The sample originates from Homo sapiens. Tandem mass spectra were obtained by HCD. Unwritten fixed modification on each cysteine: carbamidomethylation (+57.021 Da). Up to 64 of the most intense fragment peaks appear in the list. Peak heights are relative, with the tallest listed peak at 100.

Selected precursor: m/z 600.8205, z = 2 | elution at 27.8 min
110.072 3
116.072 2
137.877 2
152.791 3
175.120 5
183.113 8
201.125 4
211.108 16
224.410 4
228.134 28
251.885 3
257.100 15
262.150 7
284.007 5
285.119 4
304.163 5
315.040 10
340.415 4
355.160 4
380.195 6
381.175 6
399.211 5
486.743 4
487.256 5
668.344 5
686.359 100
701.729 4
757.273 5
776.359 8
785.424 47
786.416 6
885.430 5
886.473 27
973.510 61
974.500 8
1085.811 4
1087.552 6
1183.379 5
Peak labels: y1 175.120, y2 262.150, y3 399.211, y6 686.359, y7 785.424, y8 886.473, y9 973.510, y9 2+ 487.256, y10 1087.552, b2 228.134, y6-H2O 668.344, b2-NH3 211.108, internal TV-H2O 183.113, internal TV 201.125, immonium H 110.072
First choice: LNSTVSSLHSR
Reliability: 99%
Matched intensity: 73% | Source protein: RUN and FYVE domain-containing protein 2 (RUFY2, Q8WXA3) | Taxon: Homo sapiens | Measured neutral mass: 1199.626 Da | Order not fixed by the main ion series: S6-L8